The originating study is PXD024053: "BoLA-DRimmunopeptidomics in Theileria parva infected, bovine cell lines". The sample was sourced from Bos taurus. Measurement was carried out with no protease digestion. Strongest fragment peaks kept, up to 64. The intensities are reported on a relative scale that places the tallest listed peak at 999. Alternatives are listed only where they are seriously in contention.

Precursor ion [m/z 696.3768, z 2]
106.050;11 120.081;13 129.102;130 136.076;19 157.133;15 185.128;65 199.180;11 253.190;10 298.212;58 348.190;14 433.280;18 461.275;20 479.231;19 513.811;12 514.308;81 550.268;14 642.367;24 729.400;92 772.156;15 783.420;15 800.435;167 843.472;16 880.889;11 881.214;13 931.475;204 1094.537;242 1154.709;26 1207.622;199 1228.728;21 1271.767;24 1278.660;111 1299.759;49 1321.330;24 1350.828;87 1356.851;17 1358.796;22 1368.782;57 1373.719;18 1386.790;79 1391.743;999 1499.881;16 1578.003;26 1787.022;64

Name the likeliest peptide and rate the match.
IALYMASQPRNK
Assignment confidence: near certain, 99%

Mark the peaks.
y4: 514.31
y5 +Q: 642.37
y6 +S: 729.40
y7 +A: 800.44
y8 +M: 931.48
y9 +Y: 1094.54
y10 +L: 1207.62
y11 +A: 1278.66
b2 +IA: 185.13
b3 +L: 298.21
b4 +Y: 461.28
y1-H2O: 129.10
a2: 157.13
a4: 433.28
precursor: 1391.74
ALY internal: 348.19
ALYM internal: 479.23
Y immonium: 136.08